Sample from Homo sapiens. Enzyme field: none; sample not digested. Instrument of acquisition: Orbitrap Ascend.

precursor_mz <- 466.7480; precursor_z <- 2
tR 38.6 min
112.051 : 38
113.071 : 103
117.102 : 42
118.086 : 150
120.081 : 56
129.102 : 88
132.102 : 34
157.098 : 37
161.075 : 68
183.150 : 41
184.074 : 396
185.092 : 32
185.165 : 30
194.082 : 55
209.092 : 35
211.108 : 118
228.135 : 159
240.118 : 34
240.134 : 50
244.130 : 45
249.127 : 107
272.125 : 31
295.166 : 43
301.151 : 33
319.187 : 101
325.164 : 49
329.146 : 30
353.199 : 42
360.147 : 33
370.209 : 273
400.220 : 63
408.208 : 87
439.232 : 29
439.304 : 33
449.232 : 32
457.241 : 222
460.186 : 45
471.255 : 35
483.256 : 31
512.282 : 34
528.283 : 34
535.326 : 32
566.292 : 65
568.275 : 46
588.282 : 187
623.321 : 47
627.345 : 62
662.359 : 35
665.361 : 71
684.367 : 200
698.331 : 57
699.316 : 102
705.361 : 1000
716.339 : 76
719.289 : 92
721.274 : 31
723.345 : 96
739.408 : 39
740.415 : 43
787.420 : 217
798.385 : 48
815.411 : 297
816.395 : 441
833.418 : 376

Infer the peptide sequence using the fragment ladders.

The 2+ precursor at m/z 466.7480 corresponds to a neutral mass of 931.481 Da.

Beginning at water plus a proton (19.018), read the y ions from the C-terminus:
y1 118.086: +99.068 = V
y2 249.127: +131.041 = M
y? 705.361: +456.234 = an open gap
y? 833.418: +128.057 = Q
Between the last y ion and the whole peptide (MH+): 99.07 = V

We read the b series from the N-terminus, starting from a proton (1.007):
b2 228.135: +227.128 = a gap that could be A + R, or L/I + N, or Q + V
b4 471.255: +243.120 = a gap that could be D + K, or G + W, or R + S
b5 528.283: +57.028 = G
b6 627.345: +99.062 = V
b7 684.367: +57.022 = G
b8 815.411: +131.044 = M
From the final b ion to the full peptide (MH+, water subtracted): 99.07 = V

These singly charged ions give only part of the sequence: VQ[243.120]GVGMV.

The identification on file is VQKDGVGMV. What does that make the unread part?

Gap 243.120 -> KD (243.122)
Its calculated mass is 931.480 Da, and the precursor gives 931.481.

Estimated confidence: 0.99
Fragment matches:
118.086  y1
249.127  y2
705.361  y7
833.418  y8
228.135  b2
471.255  b4
528.283  b5
627.345  b6
684.367  b7
815.411  b8
408.208  b8^2+
816.395  y8-NH3
211.108  b2-NH3
798.385  b8-NH3
129.102  internal GV-CO
157.098  internal GV
244.130  internal KD
272.125  internal DGV
301.151  internal KDG
329.146  internal DGVG
400.220  internal KDGV